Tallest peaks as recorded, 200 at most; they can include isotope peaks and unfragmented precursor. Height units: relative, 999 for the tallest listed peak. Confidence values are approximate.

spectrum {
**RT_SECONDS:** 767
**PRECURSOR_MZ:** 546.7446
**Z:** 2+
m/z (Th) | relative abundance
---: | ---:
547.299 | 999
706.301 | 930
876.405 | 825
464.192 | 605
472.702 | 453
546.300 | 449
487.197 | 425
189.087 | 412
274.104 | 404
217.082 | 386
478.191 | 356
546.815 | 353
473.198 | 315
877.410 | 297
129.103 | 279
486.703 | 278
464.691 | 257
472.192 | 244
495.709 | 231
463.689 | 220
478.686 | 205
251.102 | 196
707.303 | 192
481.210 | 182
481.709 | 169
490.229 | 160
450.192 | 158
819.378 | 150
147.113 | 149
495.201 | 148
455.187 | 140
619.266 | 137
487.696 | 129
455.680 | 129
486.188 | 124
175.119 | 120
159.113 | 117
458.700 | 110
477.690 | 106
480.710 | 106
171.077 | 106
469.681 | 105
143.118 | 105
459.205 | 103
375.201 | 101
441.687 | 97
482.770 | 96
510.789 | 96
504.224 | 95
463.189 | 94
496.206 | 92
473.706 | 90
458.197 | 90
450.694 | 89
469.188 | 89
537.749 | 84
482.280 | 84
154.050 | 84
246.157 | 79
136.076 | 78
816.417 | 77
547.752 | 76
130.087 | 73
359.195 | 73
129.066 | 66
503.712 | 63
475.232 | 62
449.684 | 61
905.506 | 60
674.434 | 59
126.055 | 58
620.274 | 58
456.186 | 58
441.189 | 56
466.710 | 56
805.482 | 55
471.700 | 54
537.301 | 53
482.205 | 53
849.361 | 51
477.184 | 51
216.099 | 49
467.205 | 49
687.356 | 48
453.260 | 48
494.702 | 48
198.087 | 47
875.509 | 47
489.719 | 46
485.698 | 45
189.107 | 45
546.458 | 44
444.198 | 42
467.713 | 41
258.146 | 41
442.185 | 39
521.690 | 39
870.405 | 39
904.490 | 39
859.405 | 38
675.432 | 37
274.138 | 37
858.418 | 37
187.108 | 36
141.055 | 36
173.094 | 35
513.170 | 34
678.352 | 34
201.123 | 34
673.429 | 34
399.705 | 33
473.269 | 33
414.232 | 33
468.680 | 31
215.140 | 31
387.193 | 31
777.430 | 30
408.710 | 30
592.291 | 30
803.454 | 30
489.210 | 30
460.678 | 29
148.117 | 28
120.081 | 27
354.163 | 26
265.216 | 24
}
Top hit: SEGLSEDEAR (99%)
Mods: none
Precursor error: +1.4 ppm
Bond coverage: 8 of 9
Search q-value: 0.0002
Residues the ladder does not order: S1-E2
Matched peaks: 175.12: y1, 189.09: a2, 217.08: b2, 246.16: y2, 258.15: GLS internal, 274.10: b3, 359.20: a4, 375.20: y3, 387.19: b4, 473.20: y4-NH3, 490.23: y4, 537.75: precursor-H2O²⁺, 619.27: y5, 620.27: y5 iso1, 706.30: y6, 707.30: y6 iso1, 819.38: y7, 876.41: y8, 877.41: y8 iso1

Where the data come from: The digest was prepared with trypsin. Instrument: LTQ Orbitrap Elite, HCD.